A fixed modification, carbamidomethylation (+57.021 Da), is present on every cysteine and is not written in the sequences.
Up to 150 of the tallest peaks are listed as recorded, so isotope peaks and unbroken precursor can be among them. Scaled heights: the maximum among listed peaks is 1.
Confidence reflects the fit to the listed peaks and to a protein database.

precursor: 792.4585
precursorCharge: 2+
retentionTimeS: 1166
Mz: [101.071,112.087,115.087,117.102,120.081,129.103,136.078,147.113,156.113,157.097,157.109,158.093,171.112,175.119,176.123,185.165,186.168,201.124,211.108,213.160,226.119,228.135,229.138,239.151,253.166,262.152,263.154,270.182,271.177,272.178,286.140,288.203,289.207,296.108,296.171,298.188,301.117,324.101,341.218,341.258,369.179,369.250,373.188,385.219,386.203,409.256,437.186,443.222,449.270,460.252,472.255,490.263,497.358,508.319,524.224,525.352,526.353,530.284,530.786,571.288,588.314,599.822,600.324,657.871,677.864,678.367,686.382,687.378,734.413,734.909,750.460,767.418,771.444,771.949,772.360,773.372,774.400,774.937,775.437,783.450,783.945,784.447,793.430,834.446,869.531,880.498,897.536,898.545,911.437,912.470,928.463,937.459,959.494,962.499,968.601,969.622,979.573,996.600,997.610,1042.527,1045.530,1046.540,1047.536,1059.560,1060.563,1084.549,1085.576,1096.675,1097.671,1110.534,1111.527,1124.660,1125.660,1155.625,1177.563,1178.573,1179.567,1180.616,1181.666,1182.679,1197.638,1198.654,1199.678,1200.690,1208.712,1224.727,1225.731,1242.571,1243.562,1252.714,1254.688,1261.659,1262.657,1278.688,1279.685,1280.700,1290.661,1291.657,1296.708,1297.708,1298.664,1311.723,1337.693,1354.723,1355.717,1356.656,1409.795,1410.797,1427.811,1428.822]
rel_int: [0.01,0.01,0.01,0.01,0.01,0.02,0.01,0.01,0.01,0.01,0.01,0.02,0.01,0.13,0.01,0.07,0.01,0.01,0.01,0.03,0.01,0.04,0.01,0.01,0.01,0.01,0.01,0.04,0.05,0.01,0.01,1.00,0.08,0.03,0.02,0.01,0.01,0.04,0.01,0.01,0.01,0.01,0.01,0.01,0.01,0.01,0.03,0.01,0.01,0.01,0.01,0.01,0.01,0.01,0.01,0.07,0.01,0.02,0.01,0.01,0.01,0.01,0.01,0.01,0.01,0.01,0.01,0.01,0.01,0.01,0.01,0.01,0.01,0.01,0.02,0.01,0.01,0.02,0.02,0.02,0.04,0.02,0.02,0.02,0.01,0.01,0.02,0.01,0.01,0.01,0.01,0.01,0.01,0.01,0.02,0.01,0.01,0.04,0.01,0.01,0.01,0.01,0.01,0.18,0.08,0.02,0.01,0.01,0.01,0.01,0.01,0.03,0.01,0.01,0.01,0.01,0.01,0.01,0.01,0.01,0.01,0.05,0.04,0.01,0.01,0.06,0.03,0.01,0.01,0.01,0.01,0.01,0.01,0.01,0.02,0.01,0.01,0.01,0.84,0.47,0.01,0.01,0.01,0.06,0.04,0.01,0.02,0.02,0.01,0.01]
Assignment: VIGVRPQFVQGDIR (prob. 0.90)
PTMs: none | Theoretical neutral mass: 1582.8944 Da | Share of listed intensity explained: 82% | Cleavages seen: 11 of 13 | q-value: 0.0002
Explained peaks: 101.07 imm. Q; 112.09 imm. R-NH3; 120.08 imm. F; 129.10 internal-GV-CO; 157.10 internal-GV; 157.11 y1-H2O; 158.09 y1-NH3; 171.11 internal-IG; 175.12 y1; 176.12 y1 iso1; 185.17 a2; 186.17 a2 iso1; 213.16 b2; 226.12 internal-PQ; 228.14 internal-VQ; 229.14 internal-VQ iso1; 270.18 b3; 271.18 y2-NH3; 272.18 y2-NH3 iso1; 286.14 internal-GDI; 288.20 y2; 289.21 y2 iso1; 301.12 internal-QGD; 341.26 a4; 369.25 b4; 373.19 internal-PQF; 385.22 y3-H2O; 386.20 y3-NH3; 443.22 y4-NH3; 449.27 b8²⁺; 460.25 y4; 472.26 internal-PQFV; 497.36 a5; 525.35 b5; 526.35 b5 iso1; 530.28 y9²⁺; 530.79 y9²⁺ iso1; 571.29 y5-NH3; 588.31 y5; 599.82 y10-NH3²⁺; 600.32 y10-NH3²⁺ iso1; 657.87 y11²⁺; 677.86 y12-NH3²⁺; 678.37 y12-NH3²⁺ iso1; 686.38 y12²⁺; 687.38 y6; 734.41 y13-NH3²⁺; 734.91 y13-NH3²⁺ iso1; 750.46 b7; 783.45 p-H2O²⁺; 783.95 p-NH3²⁺; 784.45 p-NH3²⁺ iso1; 834.45 y7; 880.50 b8-NH3; 897.54 b8; 898.55 b8 iso1; 962.50 y8; 968.60 a9; 979.57 b9-NH3; 996.60 b9; 997.61 b9 iso1; 1042.53 y9-NH3; 1059.56 y9; 1060.56 y9 iso1; 1124.66 b10; 1125.66 b10 iso1; 1278.69 b12-H2O; 1279.69 b12-NH3; 1296.71 b12; 1297.71 b12 iso1; 1354.72 y12-NH3; 1355.72 y12-NH3 iso1; 1409.80 b13; 1410.80 b13 iso1

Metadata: Material from Vibrio cholerae O1 biovar El Tor str. N16961 was analysed. Sample conditions: strain: N16961; material: membrane fraction; fraction: gel band 10. Digestion protease: trypsin. Measurements were performed with Orbitrap Fusion Lumos as the instrument.